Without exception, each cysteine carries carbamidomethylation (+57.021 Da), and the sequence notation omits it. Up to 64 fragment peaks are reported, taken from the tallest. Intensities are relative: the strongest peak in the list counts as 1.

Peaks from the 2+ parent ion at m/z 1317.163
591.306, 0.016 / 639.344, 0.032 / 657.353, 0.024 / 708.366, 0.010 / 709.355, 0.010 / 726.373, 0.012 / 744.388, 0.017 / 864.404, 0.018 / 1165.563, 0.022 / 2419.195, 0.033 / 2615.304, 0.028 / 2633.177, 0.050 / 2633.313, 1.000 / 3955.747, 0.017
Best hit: TLQQSVSPVTDNVVSTISDATSDLR (confidence 90%)
Formula: C109H185N31O44
Theoretical neutral mass: 2632.3192 Da
Matched intensity: 91%
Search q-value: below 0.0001
Neutral mass: 2632.311 Da
Stretches of unproven order: T1-L2, Q3-V6, P8-V14, S15-I17, S18-A20, T21-R25
Peaks accounted for: 591.306 y5, 864.404 y8, 1165.563 y11, 2419.195 y23, 657.353 b6, 744.388 b7, 639.344 b6-H2O, 726.373 b7-H2O, 2633.313 precursor

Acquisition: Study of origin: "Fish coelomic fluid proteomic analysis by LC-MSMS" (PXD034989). For digestion, trypsin was used. Acquisition instrument: timsTOF Pro.